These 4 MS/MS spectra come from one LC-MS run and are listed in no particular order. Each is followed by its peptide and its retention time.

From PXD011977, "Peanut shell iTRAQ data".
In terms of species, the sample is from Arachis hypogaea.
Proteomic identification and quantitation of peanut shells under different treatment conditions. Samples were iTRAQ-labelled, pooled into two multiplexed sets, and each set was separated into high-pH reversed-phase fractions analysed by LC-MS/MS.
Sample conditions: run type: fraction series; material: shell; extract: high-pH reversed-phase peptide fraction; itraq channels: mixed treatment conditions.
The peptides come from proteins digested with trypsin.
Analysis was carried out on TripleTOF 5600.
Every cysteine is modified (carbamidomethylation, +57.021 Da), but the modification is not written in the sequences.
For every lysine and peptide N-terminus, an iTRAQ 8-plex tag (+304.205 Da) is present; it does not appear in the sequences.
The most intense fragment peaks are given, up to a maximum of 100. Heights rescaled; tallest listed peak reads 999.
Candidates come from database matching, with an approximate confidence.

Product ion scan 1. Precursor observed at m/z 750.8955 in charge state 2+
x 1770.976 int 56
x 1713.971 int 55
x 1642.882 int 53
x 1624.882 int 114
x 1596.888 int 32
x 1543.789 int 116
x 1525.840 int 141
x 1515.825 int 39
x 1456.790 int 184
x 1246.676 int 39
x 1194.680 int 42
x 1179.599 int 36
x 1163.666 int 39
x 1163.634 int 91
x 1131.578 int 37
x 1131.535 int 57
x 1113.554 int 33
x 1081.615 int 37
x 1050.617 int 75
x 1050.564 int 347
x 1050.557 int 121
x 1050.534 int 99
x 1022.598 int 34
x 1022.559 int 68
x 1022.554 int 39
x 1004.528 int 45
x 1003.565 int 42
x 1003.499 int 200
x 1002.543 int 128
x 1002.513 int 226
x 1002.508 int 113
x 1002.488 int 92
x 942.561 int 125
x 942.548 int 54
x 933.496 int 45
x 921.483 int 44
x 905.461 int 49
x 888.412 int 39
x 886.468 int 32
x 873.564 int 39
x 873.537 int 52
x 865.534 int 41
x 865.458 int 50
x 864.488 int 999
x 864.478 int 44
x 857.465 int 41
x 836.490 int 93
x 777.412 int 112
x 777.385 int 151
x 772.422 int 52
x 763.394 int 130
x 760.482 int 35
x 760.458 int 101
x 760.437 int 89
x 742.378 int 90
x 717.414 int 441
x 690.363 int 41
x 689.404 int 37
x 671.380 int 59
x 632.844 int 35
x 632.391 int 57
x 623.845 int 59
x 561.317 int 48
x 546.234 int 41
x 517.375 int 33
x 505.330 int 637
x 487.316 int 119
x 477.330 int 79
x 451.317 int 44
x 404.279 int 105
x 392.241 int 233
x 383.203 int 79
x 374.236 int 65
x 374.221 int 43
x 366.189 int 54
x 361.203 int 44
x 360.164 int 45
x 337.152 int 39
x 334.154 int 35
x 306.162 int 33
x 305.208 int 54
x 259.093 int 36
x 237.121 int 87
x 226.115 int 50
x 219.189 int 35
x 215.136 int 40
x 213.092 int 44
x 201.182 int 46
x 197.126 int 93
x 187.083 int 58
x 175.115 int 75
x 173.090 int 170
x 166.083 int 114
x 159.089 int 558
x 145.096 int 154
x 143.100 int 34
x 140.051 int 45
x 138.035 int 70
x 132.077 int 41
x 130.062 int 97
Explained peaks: 159.089 imm W, 166.083 y1, 237.121 y2, 392.241 b1, 477.330 a2, 487.316 b2-H2O, 505.330 b2, 546.234 internal PDFW, 717.414 b4, 742.378 p-NH3²⁺, 864.478 b5, 1022.559 a6, 1050.557 b6, 1163.634 b7, 1246.676 b8-H2O
Best match: SIPDFWLTAF
Match probability: 0.99
Elution time: 60.6 minutes

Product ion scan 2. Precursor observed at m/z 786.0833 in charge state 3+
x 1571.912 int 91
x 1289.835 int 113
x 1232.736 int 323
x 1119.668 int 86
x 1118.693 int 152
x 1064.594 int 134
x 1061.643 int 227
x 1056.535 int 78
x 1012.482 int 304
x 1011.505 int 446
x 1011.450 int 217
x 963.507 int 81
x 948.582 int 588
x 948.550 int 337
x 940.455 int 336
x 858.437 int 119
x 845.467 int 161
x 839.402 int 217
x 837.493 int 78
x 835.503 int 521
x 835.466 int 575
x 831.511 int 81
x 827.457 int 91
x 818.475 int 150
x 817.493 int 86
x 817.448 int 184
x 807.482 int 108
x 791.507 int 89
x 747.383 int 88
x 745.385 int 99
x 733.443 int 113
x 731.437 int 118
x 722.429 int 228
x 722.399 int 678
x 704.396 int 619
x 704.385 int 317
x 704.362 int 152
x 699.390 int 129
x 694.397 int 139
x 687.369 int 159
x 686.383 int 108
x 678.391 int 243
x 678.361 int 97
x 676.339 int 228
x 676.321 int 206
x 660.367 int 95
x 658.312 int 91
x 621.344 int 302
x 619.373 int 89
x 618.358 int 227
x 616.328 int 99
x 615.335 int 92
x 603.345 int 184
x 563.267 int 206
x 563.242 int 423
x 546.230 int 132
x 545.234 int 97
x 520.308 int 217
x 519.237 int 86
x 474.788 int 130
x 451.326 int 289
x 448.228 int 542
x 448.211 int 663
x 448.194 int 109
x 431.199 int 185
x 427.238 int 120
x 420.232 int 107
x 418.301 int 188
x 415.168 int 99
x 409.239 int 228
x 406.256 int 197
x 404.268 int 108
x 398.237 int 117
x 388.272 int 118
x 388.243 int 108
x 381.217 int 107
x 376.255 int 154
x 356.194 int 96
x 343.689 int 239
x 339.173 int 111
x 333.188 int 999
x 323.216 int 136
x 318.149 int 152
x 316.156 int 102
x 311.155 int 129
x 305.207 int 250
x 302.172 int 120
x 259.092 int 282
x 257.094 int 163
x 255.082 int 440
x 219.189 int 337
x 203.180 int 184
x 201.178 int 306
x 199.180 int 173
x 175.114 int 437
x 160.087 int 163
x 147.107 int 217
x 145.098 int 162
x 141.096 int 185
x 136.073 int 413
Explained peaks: 136.073 imm Y, 316.156 y3-NH3, 333.188 y3, 356.194 internal GNIA, 398.237 internal LLGN, 406.256 b1, 448.211 y4, 520.308 b2, 545.234 y5-H2O, 563.242 y5, 603.345 b3-H2O, 621.344 b3, 658.312 y6-H2O, 676.321 y6, 704.385 b4-H2O, 722.399 b4, 839.402 y7, 940.455 y8, 948.582 b6, 1061.643 b7, 1118.693 b8, 1232.736 b9
Best match: TNTTILLGNIATYLN(deam)DGTR
Match probability: 0.99
Elution time: 49.6 minutes

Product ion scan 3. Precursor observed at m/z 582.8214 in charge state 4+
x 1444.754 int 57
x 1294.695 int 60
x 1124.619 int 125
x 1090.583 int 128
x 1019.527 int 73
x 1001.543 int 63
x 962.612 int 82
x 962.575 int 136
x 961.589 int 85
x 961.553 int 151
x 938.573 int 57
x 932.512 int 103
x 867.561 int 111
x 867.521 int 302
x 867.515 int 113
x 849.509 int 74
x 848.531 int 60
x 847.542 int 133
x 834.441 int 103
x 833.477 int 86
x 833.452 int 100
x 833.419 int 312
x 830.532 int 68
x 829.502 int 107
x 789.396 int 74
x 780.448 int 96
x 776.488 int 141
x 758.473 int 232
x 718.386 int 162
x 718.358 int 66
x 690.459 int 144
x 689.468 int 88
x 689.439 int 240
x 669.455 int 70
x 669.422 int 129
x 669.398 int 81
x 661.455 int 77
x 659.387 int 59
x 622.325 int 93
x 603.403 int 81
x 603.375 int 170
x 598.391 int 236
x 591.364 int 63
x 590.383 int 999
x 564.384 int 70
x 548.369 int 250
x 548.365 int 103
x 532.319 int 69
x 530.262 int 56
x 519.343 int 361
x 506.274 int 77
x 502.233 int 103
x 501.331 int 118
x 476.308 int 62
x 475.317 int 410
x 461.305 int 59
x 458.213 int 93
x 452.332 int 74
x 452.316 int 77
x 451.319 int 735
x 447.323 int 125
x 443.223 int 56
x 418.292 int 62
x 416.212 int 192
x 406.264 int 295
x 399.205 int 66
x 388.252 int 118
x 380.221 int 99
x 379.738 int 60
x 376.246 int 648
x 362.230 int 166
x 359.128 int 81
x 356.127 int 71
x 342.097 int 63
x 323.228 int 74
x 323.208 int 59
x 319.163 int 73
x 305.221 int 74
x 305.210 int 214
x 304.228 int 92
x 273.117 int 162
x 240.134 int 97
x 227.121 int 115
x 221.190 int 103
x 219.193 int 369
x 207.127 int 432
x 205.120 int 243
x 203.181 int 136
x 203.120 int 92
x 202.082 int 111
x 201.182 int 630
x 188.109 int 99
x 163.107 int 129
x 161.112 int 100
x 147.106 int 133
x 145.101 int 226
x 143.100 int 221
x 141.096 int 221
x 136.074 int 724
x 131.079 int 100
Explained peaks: 273.117 internal SNA, 305.210 tag ion, 376.246 b1, 447.323 a2, 451.319 y1, 475.317 b2, 598.391 y2, 603.375 b3, 669.422 y3, 833.419 b5, 849.509 y5-H2O, 867.521 y5, 932.512 b6, 938.573 y6, 1019.527 b7, 1090.583 b8
Best match: AVQN(deam)DVSAVSNAPTAFK
Match probability: 0.95
Elution time: 19.4 minutes

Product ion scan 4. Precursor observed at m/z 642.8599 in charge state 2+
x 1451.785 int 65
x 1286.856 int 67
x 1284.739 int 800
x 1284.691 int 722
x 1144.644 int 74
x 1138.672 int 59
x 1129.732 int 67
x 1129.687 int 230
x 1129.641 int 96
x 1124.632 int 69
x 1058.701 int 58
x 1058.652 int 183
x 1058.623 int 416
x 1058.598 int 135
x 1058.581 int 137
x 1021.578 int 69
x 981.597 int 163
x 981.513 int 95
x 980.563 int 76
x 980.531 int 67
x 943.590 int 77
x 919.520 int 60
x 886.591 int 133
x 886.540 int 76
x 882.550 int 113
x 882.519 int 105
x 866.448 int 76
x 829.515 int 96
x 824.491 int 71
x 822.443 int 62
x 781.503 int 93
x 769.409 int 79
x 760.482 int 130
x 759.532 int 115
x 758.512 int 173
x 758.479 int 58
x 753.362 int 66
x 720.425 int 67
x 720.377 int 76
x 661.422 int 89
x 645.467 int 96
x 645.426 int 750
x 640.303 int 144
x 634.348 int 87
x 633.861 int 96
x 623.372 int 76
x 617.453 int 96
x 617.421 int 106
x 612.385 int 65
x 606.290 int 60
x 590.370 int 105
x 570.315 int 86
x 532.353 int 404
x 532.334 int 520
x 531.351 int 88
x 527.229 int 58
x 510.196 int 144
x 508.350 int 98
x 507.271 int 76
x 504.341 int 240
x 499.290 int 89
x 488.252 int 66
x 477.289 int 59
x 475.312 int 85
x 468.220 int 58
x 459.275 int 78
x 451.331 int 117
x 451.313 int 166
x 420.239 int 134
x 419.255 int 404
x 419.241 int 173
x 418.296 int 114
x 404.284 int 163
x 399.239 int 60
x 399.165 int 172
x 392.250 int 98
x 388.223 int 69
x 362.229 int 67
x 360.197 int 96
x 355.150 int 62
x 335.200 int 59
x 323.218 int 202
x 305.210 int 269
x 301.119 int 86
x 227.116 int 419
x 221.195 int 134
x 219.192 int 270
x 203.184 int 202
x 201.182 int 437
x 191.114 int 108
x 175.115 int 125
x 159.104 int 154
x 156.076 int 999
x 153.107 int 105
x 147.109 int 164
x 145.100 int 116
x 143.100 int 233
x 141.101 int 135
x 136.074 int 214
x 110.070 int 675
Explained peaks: 110.070 imm H, 156.076 y1, 227.116 y2, 399.165 y4, 419.255 b1, 504.341 a2, 510.196 y5-NH3, 527.229 y5, 532.334 b2, 617.421 a3, 633.861 p-H2O²⁺, 634.348 p-NH3²⁺, 640.303 y6, 645.426 b3, 758.512 b4, 943.590 b6, 1058.623 b7, 1129.641 b8
Best match: NLILQGDAH
Match probability: 0.99
Elution time: 13.8 minutes